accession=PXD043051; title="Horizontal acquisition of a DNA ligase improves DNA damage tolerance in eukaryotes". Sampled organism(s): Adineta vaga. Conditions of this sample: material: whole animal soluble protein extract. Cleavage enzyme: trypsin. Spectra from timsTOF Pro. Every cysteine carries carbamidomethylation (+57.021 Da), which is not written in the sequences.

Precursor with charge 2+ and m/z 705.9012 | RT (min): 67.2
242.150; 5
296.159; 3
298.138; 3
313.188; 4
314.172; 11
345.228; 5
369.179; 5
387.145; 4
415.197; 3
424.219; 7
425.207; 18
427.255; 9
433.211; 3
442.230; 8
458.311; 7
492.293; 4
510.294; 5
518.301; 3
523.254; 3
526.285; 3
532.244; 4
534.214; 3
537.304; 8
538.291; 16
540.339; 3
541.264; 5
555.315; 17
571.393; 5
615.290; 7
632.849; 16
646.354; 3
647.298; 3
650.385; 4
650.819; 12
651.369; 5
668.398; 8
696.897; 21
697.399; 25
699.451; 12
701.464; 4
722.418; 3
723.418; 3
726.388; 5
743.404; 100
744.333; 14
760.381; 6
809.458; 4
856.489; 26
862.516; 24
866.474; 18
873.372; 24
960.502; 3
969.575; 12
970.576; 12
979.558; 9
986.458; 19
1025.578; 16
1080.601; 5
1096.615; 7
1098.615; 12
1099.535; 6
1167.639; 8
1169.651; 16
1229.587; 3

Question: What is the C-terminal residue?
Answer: Residue: arginine (R).

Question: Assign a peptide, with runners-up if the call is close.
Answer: QLAELIPTLEQR [0.99]

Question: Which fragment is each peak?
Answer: {"242.150": "b2", "296.159": "b3-NH3", "313.188": "b3", "415.197": "y3-NH3", "424.219": "b4-H2O", "425.207": "b4-NH3", "442.230": "b4", "537.304": "b5-H2O", "538.291": "b5-NH3", "555.315": "b5", "646.354": "y5", "650.385": "b6-H2O", "651.369": "b6-NH3", "668.398": "b6", "696.897": "p-H2O++", "697.399": "p-H2O++ M+1", "743.404": "y6", "856.489": "y7", "969.575": "y8", "970.576": "y8 M+1", "1080.601": "y9-H2O", "1098.615": "y9", "1169.651": "y10"}
Apparently also in the isolation window: ALELLEEYYNR/2 at m/z 706.86, with b3 314.172, b4 427.255, b5 540.339, y4 615.290, y5 744.333, y6 873.372, y7 986.458